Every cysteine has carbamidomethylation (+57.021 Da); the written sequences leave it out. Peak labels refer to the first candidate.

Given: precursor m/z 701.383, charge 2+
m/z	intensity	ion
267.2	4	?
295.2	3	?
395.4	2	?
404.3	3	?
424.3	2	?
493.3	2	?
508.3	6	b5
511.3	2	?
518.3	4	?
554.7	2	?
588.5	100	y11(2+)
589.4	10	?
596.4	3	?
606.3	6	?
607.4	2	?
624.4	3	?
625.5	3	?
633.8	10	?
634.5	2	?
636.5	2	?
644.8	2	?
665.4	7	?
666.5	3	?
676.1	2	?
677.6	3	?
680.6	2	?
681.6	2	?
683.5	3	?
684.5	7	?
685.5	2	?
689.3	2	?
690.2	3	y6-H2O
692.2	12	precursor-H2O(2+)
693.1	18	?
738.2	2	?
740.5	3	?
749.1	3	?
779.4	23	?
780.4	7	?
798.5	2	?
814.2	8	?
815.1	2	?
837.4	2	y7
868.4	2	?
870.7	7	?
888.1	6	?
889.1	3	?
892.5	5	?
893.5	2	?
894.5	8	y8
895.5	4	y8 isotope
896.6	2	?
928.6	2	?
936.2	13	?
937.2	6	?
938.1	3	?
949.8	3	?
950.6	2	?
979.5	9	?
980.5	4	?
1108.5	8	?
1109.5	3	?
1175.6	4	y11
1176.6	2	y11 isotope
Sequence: ILPAIGEPFTDTK [confident, 98%]
Modifications: none; Formula: C65H104N14O20; Monoisotopic mass: 1400.7551 Da; Matched intensity: 37%; Measured neutral mass: 1400.751 Da

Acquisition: Sample organism: Magallana gigas. The sample: material: gill mitochondria; extract: phosphoprotein-enriched mitochondrial proteins. enzyme=trypsin. Fragment m/z values are accurate only to about 0.5.